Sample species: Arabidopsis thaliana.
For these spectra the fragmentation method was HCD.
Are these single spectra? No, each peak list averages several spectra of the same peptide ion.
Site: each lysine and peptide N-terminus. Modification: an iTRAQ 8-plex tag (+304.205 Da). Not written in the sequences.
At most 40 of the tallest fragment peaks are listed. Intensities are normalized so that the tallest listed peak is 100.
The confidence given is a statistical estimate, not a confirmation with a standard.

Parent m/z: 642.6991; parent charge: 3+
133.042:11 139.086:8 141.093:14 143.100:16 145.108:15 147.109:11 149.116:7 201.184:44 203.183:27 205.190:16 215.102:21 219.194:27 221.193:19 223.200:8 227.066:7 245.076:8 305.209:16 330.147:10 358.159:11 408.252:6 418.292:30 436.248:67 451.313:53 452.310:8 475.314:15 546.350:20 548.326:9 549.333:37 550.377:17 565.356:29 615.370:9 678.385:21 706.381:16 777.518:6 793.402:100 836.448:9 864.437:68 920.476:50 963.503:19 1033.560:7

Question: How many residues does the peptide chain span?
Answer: The peptide has 12 residues.

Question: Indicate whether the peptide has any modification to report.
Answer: No reportable modification.

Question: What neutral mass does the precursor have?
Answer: 1925.075 Da = 3 × (m/z − 1.00728).

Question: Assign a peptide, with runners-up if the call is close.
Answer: MIEDAVVDALNK 99%

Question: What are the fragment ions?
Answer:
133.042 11 none
139.086 8 none
141.093 14 none
143.100 16 none
145.108 15 none
147.109 11 none
149.116 7 none
201.184 44 none
203.183 27 none
205.190 16 none
215.102 21 internal VD
219.194 27 none
221.193 19 none
223.200 8 none
227.066 7 internal ED-H2O
245.076 8 internal ED
305.209 16 whole tag
330.147 10 none
358.159 11 internal IED
408.252 6 a1
418.292 30 none
436.248 67 b1
451.313 53 y1
452.310 8 y1 13C
475.314 15 none
546.350 20 none
548.326 9 y2-NH3
549.333 37 b2
550.377 17 none
565.356 29 y2
615.370 9 none
678.385 21 none
706.381 16 none
777.518 6 none
793.402 100 b4
836.448 9 a5
864.437 68 b5
920.476 50 none
963.503 19 b6
1033.560 7 none

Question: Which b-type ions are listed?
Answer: b1, b2, b4, b5 and b6.

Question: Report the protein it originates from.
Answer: 3-isopropylmalate dehydrogenase 3, chloroplastic (IMDH3, Q9SA14), residues 359 to 370.

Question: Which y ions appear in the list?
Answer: y1 and y2.

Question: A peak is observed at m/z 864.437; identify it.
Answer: m/z 864.437 is b5: the first 5 residues (MIEDA), charge 1+.